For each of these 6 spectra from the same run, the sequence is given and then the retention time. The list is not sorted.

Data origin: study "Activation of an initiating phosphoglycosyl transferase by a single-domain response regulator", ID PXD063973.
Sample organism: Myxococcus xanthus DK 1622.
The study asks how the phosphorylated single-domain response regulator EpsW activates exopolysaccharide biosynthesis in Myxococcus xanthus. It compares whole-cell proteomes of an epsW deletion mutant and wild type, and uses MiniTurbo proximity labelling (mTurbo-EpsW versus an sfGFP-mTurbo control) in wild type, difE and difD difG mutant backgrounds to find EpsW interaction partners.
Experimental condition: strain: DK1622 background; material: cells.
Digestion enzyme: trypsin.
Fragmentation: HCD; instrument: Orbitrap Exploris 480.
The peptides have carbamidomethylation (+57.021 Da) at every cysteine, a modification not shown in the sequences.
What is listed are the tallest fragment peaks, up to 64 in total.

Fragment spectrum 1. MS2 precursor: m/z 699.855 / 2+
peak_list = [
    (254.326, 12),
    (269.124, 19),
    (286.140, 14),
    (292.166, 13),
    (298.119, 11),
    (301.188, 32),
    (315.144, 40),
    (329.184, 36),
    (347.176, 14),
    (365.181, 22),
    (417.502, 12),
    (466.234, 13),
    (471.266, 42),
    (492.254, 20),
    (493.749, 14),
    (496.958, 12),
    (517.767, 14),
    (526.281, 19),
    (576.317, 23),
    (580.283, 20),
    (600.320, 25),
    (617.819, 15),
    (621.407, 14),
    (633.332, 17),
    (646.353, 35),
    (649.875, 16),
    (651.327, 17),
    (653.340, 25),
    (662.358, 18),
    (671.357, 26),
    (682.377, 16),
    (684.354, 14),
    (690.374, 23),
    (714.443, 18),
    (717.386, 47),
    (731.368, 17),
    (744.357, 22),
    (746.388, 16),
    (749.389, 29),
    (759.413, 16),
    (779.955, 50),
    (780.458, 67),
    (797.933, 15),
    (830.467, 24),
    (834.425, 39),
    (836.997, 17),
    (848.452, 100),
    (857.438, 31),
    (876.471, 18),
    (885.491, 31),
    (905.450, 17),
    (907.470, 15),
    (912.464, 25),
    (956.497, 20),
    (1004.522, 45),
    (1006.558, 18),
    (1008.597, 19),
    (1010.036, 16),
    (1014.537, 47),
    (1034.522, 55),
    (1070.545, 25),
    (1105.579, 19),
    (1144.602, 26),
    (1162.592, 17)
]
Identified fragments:
365.181  y3
907.470  y7
1070.545  y8
329.184  b4
492.254  b5
749.389  b7
848.452  b8
1034.522  b9
517.767  b9 2+
1162.592  b10
731.368  b7-H2O
301.188  a4
Sequence: SAGLYKEVWQAF
Certainty: confident, 99%
Retention time: 32.7 min

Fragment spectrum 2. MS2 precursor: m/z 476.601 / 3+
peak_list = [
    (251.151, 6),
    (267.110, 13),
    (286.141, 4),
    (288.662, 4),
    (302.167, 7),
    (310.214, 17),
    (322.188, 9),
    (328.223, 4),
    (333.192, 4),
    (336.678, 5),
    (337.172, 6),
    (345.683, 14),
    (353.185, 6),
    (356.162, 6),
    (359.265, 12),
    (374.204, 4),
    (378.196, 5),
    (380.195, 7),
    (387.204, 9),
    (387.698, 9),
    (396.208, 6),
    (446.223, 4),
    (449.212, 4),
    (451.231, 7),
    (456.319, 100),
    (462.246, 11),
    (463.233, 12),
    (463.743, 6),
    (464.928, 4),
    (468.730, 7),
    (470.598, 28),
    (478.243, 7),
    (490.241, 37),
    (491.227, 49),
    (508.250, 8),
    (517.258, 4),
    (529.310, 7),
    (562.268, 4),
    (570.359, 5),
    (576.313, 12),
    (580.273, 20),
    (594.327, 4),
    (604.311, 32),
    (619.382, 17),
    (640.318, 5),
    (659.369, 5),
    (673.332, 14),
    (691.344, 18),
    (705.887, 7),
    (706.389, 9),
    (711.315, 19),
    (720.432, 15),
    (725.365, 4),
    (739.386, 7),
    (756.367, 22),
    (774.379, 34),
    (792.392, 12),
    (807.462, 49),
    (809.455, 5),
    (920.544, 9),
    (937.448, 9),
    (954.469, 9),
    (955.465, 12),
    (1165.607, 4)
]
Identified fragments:
359.265  y3
456.319  y4
619.382  y5
720.432  y6
807.462  y7
920.544  y8
529.310  y9 2+
508.250  b4
353.185  b3-H2O
490.241  b4-H2O
491.227  b4-NH3
604.311  b5-NH3
302.167  b5-H2O 2+
691.344  b6-NH3
345.683  b6-H2O 2+
792.392  b7-NH3
396.208  b7-H2O 2+
954.469  b8-H2O
955.465  b8-NH3
1165.607  b10-NH3
470.598  precursor-H2O 3+
251.151  int HI
267.110  int EH
310.214  int PLV
380.195  int LEH
Sequence: QLEHISTYPLVK
Certainty: confident, 99%
Retention time: 21.0 min

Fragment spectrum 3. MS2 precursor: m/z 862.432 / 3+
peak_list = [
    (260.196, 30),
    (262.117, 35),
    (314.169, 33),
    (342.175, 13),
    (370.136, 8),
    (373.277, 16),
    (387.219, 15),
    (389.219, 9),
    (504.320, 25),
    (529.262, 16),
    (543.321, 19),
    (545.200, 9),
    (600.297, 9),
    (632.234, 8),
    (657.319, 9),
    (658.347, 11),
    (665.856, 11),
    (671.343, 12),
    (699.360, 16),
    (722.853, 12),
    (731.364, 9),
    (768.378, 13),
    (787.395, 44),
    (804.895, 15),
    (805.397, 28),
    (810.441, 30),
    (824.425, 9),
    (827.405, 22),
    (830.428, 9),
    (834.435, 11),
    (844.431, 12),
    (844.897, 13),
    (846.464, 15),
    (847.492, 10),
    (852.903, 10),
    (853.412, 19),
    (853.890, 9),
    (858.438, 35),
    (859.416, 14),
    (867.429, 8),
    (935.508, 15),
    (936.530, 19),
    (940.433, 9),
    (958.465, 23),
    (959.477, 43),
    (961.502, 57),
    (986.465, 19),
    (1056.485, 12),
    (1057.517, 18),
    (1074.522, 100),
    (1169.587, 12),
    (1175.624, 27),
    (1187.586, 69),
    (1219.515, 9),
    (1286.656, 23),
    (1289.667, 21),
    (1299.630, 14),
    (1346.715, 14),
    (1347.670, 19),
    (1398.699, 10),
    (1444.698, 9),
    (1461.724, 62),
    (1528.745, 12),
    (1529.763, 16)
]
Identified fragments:
387.219  y4
543.321  y5
658.347  y6
787.395  y7
858.438  y8
959.477  y9
1074.522  y10
1187.586  y11
1286.656  y12
1528.745  y15
314.169  b3
699.360  b8
958.465  b11
1057.517  b12
1299.630  b15
1398.699  b16
1056.485  y10-H2O
1169.587  y11-H2O
805.397  y16-H2O 2+
342.175  int VGGQ
Sequence: ELAVASGAAGMVGGQVLDTAEDRPSAL
Certainty: confident, 98%
Retention time: 32.2 min

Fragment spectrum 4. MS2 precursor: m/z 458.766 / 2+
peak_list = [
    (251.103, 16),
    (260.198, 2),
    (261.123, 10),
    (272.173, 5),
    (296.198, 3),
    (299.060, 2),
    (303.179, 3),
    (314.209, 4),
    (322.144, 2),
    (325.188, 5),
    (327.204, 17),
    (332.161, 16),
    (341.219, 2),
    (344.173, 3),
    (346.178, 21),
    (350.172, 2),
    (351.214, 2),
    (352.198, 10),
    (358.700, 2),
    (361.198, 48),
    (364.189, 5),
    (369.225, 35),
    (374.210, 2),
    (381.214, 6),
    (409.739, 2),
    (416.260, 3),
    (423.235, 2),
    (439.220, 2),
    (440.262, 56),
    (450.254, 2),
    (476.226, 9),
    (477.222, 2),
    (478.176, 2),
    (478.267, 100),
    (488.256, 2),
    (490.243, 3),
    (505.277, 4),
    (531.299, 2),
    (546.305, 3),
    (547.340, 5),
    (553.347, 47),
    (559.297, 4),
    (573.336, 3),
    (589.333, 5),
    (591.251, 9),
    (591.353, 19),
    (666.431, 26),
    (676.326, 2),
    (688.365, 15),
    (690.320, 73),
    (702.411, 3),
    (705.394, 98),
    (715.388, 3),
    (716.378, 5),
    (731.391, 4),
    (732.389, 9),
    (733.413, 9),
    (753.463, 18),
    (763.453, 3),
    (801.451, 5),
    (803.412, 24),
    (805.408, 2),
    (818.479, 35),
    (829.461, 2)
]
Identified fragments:
272.173  y2
369.225  y3
440.262  y4
553.347  y5
666.431  y6
753.463  y7
251.103  b2
364.189  b3
351.214  y3-H2O
352.198  y3-NH3
423.235  y4-NH3
346.178  b3-H2O
450.254  precursor-NH3 2+
296.198  int SLL-H2O
314.209  int SLL
Sequence: YSLLAPPR
Certainty: confident, 99%
Retention time: 22.4 min

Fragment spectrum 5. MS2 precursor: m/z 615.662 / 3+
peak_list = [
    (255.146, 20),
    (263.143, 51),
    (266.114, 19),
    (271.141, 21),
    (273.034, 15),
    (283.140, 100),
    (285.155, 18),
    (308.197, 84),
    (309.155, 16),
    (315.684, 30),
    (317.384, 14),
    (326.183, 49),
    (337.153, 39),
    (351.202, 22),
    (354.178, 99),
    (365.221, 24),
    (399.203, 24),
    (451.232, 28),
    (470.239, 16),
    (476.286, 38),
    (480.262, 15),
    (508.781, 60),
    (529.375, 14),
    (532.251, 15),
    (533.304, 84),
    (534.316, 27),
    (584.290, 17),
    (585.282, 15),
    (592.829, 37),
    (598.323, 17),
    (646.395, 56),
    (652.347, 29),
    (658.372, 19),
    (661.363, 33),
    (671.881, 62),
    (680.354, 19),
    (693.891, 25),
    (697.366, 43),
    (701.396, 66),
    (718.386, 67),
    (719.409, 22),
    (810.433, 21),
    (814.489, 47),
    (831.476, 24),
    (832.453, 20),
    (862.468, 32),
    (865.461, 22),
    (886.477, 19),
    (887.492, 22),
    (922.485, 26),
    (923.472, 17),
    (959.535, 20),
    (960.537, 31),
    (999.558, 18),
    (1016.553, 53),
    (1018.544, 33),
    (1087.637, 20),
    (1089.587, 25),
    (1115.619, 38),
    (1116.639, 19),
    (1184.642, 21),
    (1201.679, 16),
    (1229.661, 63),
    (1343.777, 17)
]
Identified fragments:
263.143  y2
283.140  b3
354.178  b4
451.232  b5
661.363  b7
718.386  b8
886.477  b10
999.558  b11
1184.642  b13
266.114  b3-NH3
337.153  b4-NH3
255.146  a3
326.183  a4
271.141  int GVN
285.155  int QGV
308.197  int PPI
476.286  int PAPPI
533.304  int PAPPIG
Sequence: ANPAPPIGPALGQQGVNIM
Certainty: confident, 99%
Retention time: 33.8 min

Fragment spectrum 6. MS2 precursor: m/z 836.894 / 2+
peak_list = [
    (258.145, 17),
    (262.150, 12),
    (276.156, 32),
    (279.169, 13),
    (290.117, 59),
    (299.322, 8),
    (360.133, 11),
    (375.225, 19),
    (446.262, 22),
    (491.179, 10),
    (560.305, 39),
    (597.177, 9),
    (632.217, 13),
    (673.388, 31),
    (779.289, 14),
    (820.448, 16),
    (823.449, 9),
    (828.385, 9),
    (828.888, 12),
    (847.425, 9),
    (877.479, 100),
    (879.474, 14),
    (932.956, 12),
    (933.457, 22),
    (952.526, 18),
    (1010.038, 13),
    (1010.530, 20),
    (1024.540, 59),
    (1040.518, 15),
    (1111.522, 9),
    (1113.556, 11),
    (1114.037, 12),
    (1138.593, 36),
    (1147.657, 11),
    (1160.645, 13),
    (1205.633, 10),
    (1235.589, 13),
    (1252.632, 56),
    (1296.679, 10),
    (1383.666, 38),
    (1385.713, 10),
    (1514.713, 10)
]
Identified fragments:
276.156  y2
375.225  y3
446.262  y4
560.305  y5
673.388  y6
820.448  y7
877.479  y8
1024.540  y9
1138.593  y10
1252.632  y11
1383.666  y12
1514.713  y13
290.117  b3
258.145  y2-H2O
632.217  b6-NH3
779.289  b7-NH3
828.385  precursor-NH3 2+
360.133  int MNN
828.888  precursor-NH3 2+ iso1
Sequence: SAMMNNFGFLNAVEK
Certainty: confident, 99%
Retention time: 32.8 min